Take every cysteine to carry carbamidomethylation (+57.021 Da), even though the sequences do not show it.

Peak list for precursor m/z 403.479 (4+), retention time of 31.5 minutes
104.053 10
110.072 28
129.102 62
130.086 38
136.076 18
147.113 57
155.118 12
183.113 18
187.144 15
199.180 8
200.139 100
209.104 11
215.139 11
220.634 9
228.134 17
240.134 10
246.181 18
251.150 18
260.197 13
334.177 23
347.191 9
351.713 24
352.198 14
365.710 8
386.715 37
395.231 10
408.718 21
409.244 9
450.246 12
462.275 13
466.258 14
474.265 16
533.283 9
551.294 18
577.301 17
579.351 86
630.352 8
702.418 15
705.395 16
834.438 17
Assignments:
129.102,y1-H2O
147.113,y1
130.086,y1-NH3
110.072,immonium H
408.718,y7-H2O++
551.294,b5
834.438,y7
577.301,y5
705.395,y6
474.265,y8++
187.144,a2
466.258,y12+++
352.198,b3
462.275,y4
260.197,y2
450.246,LHAQ internal
215.139,b2
104.053,immonium M
533.283,b5-H2O
630.352,y11++
Candidate sequences: {"TLHAQIIEKDAMIK": "99%"}
PTMs: none
Formula: C71H123N19O21S
Matched intensity: 47%
Bond coverage: 10 of 13
Taxon: Homo sapiens
Neutral mass: 1609.887 Da
Order not shown by the fragments: T1-L2, A4-Q5, A11-M12

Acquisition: The sample was taken from Homo sapiens. Conditions of this sample: strain: HEK293T; medium: DMEM with 10% fetal calf serum and 2 mM glutamine; method: Q Exactive, HCD, label-free. Proteolytic enzyme: trypsin. Fragmentation was carried out by HCD.